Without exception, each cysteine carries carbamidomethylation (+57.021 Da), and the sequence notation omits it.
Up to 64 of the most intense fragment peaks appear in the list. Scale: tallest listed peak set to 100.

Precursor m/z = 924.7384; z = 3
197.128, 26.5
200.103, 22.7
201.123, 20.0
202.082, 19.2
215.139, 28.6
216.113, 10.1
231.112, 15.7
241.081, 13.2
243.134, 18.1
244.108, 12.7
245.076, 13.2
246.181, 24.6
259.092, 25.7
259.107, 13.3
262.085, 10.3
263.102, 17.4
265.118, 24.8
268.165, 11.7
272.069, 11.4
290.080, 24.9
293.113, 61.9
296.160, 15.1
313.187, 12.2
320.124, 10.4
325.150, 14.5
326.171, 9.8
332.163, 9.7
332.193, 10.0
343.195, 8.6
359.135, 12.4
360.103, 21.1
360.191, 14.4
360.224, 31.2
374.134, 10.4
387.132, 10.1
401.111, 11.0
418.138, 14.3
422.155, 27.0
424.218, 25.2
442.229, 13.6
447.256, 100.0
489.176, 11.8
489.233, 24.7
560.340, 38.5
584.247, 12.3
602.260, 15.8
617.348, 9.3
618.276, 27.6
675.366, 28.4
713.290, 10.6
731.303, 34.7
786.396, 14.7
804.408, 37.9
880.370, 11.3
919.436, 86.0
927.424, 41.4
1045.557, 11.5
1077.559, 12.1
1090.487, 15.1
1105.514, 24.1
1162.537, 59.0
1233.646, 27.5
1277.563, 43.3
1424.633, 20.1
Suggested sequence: ELAQCEPVYEEFDGWDEDISNVK [99%]
Molecular formula: C121H174N28O45S | Calculated mass: 2771.1909 Da | Precursor error: +0.9 ppm | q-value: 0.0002 | Species: Acetivibrio thermocellus
Labelled peaks: 197.128 -> int(PV), 200.103 -> int(AQ), 201.123 -> int(IS), 202.082 -> int(SN), 215.139 -> a2, 216.113 -> int(GW-CO), 241.081 -> int(EE-H2O), 243.134 -> b2, 244.108 -> int(GW), 245.076 -> int(DE), 246.181 -> y2, 259.092 -> int(EE), 262.085 -> int(CE-CO), 263.102 -> int(FD), 265.118 -> int(YE-CO), 272.069 -> int(CE-H2O), 290.080 -> int(CE), 293.113 -> int(YE), 296.160 -> b3-H2O, 313.187 -> int(LAQ), 320.124 -> int(FDG), 326.171 -> int(EPV), 343.195 -> y3-NH3, 359.135 -> int(DGW), 360.103 -> int(DED), 360.191 -> int(PVY), 360.224 -> y3, 387.132 -> int(CEP), 418.138 -> int(QCE), 422.155 -> int(YEE), 424.218 -> b4-H2O, 442.229 -> b4, 447.256 -> y4, 489.176 -> int(AQCE), 489.233 -> int(EPVY), 560.340 -> y5, 584.247 -> b5-H2O, 602.260 -> b5, 618.276 -> int(PVYEE), 675.366 -> y6, 713.290 -> b6-H2O, 731.303 -> b6, 786.396 -> y7-H2O, 804.408 -> y7, 919.436 -> y8, 927.424 -> b8, 1090.487 -> b9, 1105.514 -> y9, 1162.537 -> y10, 1277.563 -> y11, 1424.633 -> y12

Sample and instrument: Sample conditions: organism: SEM1b microbial consortium (Ruminiclostridium thermocellum, Coprothermobacter proteolyticus, Methanothermobacter thermautotrophicus and others); material: cells from culture; medium: spruce cellulose medium; time: 13 h. The peptides come from proteins digested with trypsin. Mass spectrometer: Q Exactive. Fragmentation method: HCD.